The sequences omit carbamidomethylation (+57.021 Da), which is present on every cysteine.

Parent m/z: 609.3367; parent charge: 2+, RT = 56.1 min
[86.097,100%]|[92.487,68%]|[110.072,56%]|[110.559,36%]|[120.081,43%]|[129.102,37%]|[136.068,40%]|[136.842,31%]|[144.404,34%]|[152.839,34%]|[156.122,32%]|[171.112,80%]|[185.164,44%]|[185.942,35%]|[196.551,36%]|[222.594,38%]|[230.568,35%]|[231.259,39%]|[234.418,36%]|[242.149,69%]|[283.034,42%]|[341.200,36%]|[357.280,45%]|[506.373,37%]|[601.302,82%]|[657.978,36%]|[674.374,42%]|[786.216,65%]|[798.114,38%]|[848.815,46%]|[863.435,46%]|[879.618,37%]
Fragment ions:
| m/z | ion |
|---|---|
| 601.302 | y6 |
| 863.435 | y8 +YV |
| 171.112 | b2 +IG |
| 242.149 | b3 +A |
| 86.097 | imm(L/I) |
Peptide: IGALYVNGPGTR, 0.90
PTMs: none; Elemental formula: C54H88N16O16; Cleavages seen: 4 of 11; From protein: Selenocysteine lyase (SCLY, A0A671W1B2); Residues: 296-307; Species: Sparus aurata; Measured neutral mass: 1216.659 Da; Order not shown by the fragments: I1-G2, Y5-V6, N7-R12

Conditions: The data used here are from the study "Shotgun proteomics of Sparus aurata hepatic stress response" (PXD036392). organism=Sparus aurata. Experimental condition: material: liver; trial: net handling; time: 45 days. Peptides were generated by digestion with trypsin. MS used: Q Exactive.